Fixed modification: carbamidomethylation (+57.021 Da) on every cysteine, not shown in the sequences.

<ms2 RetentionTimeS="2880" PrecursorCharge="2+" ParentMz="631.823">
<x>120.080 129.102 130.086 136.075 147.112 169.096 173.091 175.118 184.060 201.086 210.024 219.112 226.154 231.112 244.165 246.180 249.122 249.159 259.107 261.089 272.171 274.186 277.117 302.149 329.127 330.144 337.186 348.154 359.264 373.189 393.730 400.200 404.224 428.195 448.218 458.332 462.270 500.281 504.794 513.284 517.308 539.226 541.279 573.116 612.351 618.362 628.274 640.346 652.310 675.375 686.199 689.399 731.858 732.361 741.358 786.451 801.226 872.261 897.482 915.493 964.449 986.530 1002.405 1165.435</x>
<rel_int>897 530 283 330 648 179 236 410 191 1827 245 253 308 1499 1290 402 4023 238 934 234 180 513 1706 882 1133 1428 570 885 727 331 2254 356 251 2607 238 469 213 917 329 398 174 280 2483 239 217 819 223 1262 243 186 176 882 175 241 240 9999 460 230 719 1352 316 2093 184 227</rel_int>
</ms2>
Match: EFAEPACVIVK
P(correct): 99%
Other contenders: n/a
Formula: C57H91N13O17S; Theoretical neutral mass: 1261.6377 Da; Matched intensity: 76%; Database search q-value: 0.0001; Observed mass: 1261.631 Da
Matched peaks:
  120.080 imm(F)
  129.102 y1-H2O
  130.086 y1-NH3
  147.112 y1
  169.096 PA internal
  173.091 AE-CO internal
  201.086 AE internal
  219.112 FA internal
  246.180 y2
  249.122 a2
  259.107 b2-H2O
  277.117 b2
  329.127 PAC internal
  330.144 b3-H2O
  348.154 b3
  359.264 y3
  373.189 CVI internal
  393.730 y7++
  428.195 PACV internal
  458.332 y4
  541.279 PACVI internal
  618.362 y5
  640.346 PACVIV internal
  689.399 y6
  786.451 y7
  897.482 y8-H2O
  915.493 y8
  986.530 y9

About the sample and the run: Digestion enzyme: trypsin. Mass spectrometer Orbitrap Fusion Lumos, fragmentation HCD.